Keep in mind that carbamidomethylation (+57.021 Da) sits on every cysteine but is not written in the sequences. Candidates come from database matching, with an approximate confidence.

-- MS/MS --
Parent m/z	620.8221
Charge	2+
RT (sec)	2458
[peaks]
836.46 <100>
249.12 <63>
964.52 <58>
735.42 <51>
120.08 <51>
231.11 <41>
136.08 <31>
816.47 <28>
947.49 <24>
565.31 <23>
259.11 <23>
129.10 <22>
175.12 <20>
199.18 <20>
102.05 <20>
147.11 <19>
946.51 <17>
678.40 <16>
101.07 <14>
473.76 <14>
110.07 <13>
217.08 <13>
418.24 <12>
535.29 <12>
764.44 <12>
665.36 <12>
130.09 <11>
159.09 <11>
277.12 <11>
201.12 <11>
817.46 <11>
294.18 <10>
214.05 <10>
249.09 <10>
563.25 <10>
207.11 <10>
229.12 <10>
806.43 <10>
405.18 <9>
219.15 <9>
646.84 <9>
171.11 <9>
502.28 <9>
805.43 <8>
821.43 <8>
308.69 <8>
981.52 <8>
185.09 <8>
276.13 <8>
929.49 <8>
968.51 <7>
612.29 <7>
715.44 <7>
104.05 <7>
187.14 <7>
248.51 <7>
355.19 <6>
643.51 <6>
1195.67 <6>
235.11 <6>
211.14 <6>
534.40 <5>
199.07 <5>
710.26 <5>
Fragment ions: 101.07 = immonium Q, 102.05 = a1, 120.08 = immonium F, 171.11 = internal-GL, 175.12 = y1, 249.12 = a2, 259.11 = b2-H2O, 276.13 = internal-FQ, 277.12 = b2, 405.18 = b3, 418.24 = y4, 473.76 = y9-H2O++, 563.25 = b5, 565.31 = y5, 678.40 = y6, 735.42 = y7, 836.46 = y8, 946.51 = y9-H2O, 964.52 = y9
Possible identities:
#1 (+42.01)-SFQTGLFTAAR, probability 0.99
Modified residues: acetylation on the N-terminus
Molecular formula: C56H85N15O17
Calculated mass: 1239.6248 Da
Explained intensity: 51%
Protein's organism: Homo sapiens
Measured neutral mass: 1239.630 Da
Order not fixed by the main ion series: S1-F2, T8-A10

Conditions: This sample is of Homo sapiens origin. The digestion used trypsin. Fragmentation | HCD.